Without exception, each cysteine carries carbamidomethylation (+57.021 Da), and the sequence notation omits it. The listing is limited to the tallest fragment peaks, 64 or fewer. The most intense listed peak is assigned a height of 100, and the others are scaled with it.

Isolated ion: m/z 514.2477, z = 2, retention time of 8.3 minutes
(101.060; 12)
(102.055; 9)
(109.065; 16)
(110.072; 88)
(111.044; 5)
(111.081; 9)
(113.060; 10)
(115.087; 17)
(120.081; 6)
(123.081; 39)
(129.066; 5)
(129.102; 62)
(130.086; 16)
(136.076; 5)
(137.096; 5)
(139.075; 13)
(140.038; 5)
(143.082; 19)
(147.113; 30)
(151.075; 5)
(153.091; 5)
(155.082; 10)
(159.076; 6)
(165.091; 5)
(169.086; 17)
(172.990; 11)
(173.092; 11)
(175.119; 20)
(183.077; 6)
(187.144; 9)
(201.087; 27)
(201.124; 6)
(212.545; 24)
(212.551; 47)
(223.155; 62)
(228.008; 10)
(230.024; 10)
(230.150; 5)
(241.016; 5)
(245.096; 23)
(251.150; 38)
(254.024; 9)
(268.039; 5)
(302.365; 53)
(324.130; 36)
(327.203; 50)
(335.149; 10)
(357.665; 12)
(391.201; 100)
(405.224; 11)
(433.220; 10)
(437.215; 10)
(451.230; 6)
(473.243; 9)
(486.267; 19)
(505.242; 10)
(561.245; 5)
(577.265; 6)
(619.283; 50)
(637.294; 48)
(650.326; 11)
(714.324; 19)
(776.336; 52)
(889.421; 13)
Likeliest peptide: EAIHADPM[Oxidation]K - 99%
Mods: oxidation on M8
Molecular formula: C43H70N12O15S
Precursor mass error: +0.4 ppm
Cleavages seen: 5 of 8
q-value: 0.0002
Measured neutral mass: 1026.481 Da
Cleavage: one end was not made by the enzyme
Stretches of unproven order: E1-A2, A5-D6, P7-M8
Identified fragments: 147.113 y1 +K; 391.201 y3 +PM[Oxidation]; 577.265 y5 +AD; 714.324 y6 +H; 357.665 y6^2; 201.087 b2 +EA; 451.230 b4 +IH; 637.294 b6 +AD; 129.102 y1-H2O; 130.086 y1-NH3; 230.150 y2-CH4SO; 327.203 y3-CH4SO; 650.326 y6-CH4SO; 183.077 b2-H2O; 433.220 b4-H2O; 619.283 b6-H2O; 102.055 a1; 173.092 a2; 505.242 prec-H2O^2; 324.130 internal-HAD; 437.215 internal-IHAD; 110.072 imm H

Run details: The sample derives from Legionella pneumophila. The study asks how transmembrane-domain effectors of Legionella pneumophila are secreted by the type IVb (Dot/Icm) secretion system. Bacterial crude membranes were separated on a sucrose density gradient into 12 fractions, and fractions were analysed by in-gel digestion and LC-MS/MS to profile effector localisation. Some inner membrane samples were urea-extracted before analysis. The proteins had been digested by trypsin. MS instrument: Q Exactive | fragmentation: HCD.